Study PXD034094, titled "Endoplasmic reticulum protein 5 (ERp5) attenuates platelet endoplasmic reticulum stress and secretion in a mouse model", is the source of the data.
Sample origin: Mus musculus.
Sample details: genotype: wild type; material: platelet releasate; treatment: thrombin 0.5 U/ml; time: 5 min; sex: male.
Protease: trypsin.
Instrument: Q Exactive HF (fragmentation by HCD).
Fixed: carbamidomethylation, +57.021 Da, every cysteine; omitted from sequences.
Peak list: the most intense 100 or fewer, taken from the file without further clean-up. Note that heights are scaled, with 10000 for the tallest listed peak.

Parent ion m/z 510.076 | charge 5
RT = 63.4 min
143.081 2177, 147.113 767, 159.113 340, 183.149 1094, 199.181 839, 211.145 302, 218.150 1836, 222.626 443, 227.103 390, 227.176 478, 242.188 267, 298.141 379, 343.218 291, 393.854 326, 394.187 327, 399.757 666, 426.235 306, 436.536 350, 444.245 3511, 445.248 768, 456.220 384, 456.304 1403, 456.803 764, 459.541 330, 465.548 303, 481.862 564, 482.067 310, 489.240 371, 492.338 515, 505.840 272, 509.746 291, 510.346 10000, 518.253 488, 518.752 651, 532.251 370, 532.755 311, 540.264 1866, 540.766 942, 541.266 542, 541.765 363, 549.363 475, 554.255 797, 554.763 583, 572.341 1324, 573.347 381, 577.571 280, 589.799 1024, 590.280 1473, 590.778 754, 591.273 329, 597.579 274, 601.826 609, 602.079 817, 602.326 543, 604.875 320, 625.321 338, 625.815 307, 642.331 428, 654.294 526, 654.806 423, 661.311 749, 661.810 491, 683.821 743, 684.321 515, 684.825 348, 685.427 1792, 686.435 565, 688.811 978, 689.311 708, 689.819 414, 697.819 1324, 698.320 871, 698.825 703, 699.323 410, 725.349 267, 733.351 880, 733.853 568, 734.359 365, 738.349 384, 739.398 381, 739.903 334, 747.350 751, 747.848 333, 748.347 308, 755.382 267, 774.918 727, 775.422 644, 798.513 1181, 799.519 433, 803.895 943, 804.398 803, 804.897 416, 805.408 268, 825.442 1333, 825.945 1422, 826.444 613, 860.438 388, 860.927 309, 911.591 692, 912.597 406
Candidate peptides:
  AAPLSLCALTAVDQSVLLLKPEAK plus a calcium ion in place of two protons (+37.947 Da), site not determined (prob. 0.90)
From protein: Pregnancy zone protein (Pzp, Q61838)
Interpreted peaks:
b2 143.081
y1 147.113
y2 218.150
y4++ 222.626
internal-PEA 298.141
y6++ 343.218
y7++ 399.757
y4-H2O 426.235
y4 444.245
y4 M+1 445.248
y8++ 456.304
y8++ M+1 456.803
y9++ 505.840
y5 572.341
y5 M+1 573.347
internal-PLSLCA 642.331
y6 685.427
y6 M+1 686.435
y13++ 739.398
y13++ M+1 739.903
y14++ 774.918
y14++ M+1 775.422
y7 798.513
y7 M+1 799.519
y15++ 825.442
y15++ M+1 825.945
y15++ M+2 826.444
y8 911.591
y8 M+1 912.597